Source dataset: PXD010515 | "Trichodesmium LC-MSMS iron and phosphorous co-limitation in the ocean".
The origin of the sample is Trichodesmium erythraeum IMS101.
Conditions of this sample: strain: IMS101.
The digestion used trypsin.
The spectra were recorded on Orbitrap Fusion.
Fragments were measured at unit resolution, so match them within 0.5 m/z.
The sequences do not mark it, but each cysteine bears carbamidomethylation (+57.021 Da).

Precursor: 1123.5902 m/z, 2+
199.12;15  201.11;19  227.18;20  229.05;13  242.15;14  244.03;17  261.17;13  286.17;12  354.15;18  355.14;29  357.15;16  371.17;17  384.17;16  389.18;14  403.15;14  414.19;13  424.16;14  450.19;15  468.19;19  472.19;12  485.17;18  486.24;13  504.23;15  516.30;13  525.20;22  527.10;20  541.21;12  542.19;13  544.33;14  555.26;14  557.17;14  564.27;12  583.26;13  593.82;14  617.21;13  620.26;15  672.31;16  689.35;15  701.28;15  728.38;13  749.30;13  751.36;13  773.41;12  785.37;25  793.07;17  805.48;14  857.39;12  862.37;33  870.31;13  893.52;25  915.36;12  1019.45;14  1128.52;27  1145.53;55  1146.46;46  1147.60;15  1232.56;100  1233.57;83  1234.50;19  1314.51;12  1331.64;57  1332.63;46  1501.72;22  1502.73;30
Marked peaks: y4 at 544.33, y6 at 805.48, y7 at 862.37, y9 at 1145.53, y10 at 1232.56, y11 at 1331.64, y13 at 1501.72, y13^2 at 751.36, b2 at 261.17, b3 at 389.18, b8 at 915.36, y3-17 at 414.19, y9-17 at 1128.52, b3-18 at 371.17, b6-17 at 728.38, b7-17 at 785.37, y9+i at 1146.46, y10+i at 1233.57, y11+i at 1332.63
Candidates, best first:
1. FLQQDLGLVSPWGNFLQQR (prob. 0.99)
Modified residues: none; Calculated mass: 2245.1644 Da; Precursor mass error: +0.6 ppm; Protein match: Cytochrome P450 (Tery_3119, Q10ZS2); Protein positions: 188-206